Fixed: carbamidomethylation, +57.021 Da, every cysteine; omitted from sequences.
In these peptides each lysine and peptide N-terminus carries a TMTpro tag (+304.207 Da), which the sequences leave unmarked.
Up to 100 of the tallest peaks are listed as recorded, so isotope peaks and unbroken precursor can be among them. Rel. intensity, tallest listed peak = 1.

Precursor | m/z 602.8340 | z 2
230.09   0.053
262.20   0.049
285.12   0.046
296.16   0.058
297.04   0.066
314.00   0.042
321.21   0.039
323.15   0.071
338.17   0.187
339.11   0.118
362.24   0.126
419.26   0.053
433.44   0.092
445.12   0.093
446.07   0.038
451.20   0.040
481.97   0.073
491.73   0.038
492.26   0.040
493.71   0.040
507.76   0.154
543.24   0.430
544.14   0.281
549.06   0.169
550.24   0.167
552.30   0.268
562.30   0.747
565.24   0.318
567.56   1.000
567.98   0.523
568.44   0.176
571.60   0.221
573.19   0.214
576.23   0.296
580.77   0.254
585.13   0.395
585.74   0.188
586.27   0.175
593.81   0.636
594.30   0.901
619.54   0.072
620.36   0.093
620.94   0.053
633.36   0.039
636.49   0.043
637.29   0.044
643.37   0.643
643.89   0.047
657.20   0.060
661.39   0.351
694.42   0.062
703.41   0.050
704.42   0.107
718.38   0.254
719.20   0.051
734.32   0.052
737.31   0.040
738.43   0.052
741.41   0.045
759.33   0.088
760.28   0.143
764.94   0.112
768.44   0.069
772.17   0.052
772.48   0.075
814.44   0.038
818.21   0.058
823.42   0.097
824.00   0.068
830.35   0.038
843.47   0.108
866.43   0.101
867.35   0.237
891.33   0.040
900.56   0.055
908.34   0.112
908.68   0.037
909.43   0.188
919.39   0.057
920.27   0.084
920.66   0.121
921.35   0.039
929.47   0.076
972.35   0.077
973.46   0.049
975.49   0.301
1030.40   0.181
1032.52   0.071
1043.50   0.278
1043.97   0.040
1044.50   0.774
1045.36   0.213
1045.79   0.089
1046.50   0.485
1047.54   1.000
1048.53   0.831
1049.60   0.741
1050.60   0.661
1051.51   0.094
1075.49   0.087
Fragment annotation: 643.37 -> y6+, 772.48 -> y7+ +E, 843.47 -> y8+ +A, 362.24 -> b1+ +G, 562.30 -> b3+ +AE, 661.39 -> b4+ +V, 718.38 -> b5+ +G, 929.47 -> b7+ +PN, 1030.40 -> b8+ +T, 633.36 -> a4+, 594.30 -> p-H2O++, 719.20 -> b5+ 13C
Proposed peptide: GAEVGPNTR
Posterior probability: 99%
PTMs: only the fixed ones
Calculated mass: 1203.6532 Da
Cleavages seen: 7 of 8
Protein match: Bifunctional protein GlmU (glmU, A0A291Q9N7)
Observed mass: 1203.653 Da

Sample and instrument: Biological source: Streptomyces formicae. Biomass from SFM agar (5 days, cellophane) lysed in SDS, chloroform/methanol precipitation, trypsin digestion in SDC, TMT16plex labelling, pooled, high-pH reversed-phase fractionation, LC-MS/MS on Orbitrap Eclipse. Recorded for this sample: material: whole-cell biomass; medium: SFM agar; time: 5 days growth. The peptides result from digestion with trypsin. Instrument = Orbitrap Eclipse; fragmentation = CID. Low-resolution MS/MS; allow 0.5 m/z on fragment masses.